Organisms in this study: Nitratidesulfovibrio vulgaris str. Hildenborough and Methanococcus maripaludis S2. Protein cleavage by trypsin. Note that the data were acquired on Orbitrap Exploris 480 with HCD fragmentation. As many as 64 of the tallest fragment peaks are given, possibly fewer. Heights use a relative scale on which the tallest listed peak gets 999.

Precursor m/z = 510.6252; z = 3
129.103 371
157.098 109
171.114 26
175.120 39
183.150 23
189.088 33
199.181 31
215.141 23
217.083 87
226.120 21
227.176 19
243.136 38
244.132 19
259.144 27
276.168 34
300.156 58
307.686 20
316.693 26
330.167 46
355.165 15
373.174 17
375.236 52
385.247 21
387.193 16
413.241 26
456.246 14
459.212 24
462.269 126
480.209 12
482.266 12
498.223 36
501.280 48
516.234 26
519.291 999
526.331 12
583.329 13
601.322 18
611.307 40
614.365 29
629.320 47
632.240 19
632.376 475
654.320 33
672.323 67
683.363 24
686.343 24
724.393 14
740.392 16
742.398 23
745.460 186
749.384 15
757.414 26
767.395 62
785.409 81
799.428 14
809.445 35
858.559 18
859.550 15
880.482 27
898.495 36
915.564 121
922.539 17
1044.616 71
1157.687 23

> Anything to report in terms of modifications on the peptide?
No reportable modification.

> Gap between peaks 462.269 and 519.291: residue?
The step is 57.022; glycine (G) has residue mass 57.021 and matches it.

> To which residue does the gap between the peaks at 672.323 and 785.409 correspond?
The gap amounts to 113.086; the matching residue is leucine or isoleucine (L/I) at residue mass 113.084.

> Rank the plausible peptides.
1) GVSELEGLLLGSVTR - near certain

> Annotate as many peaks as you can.
y5	519.291
y6	632.376
a2	129.103
y7	745.460
y4	462.269
y9	915.564
b2	157.098
int. SE	217.083
b8	785.409
y10	1044.616
b7	672.323
b8-H2O	767.395
int. LEG	300.156
y3	375.236
y5-H2O	501.280
int. SEL	330.167
y1	175.120
int. EL	243.136
b9	898.495
y2	276.168
int. SE-CO	189.088
int. LL-CO	199.181
y6-H2O	614.365
y2-NH3	259.144
b9-H2O	880.482
y6++	316.693
int. GL	171.114
int. LEGL	413.241
a8	757.414
int. SELE	459.212
int. EL-CO	215.141
y11	1157.687
b3-H2O	226.120
y6-H2O++	307.686
int. LL	227.176
b3	244.132
b4	373.174
b4-H2O	355.165

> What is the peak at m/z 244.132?
At m/z 244.132 the ion is b3, which denotes the first 3 residues (GVS), charge 1+.

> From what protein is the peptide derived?
Universal stress protein family (DVU_0893, Q72DN6, Nitratidesulfovibrio vulgaris), residues 132 to 146.